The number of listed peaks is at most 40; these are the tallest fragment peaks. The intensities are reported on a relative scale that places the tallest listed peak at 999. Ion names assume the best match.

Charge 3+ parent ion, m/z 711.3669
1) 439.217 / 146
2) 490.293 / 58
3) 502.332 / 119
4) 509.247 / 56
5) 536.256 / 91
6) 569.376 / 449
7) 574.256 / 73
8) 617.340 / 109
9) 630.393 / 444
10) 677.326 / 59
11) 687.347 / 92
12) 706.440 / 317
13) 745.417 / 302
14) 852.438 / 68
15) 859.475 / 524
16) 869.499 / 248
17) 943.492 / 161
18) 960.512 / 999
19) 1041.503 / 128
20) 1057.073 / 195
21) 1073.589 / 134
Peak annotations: 502.332 -> y4, 630.393 -> y6 +GA, 745.417 -> y7 +D, 859.475 -> y8 +N, 960.512 -> y9 +T, 1073.589 -> y10 +I, 574.256 -> b5, 687.347 -> b6 +I, 943.492 -> y9-NH3, 1041.503 -> b10-H2O
Candidate: MLVDDIGDVTITNDGATILR
Match confidence: 0.90
Chemical formula: C90H154N24O33S; Calculated mass: 2131.0831 Da; Mass error: -2.0 ppm; Bond coverage: 8 of 19; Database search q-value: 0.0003; Order not fixed by the main ion series: M1-D5, G7-T10, G15-A16, T17-R20

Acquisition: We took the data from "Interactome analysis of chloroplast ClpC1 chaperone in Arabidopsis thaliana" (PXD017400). In terms of species, the sample is from Arabidopsis thaliana. The sample: material: rosette leaf, StrepTactin affinity eluate. The digestion used trypsin. Run on Q Exactive.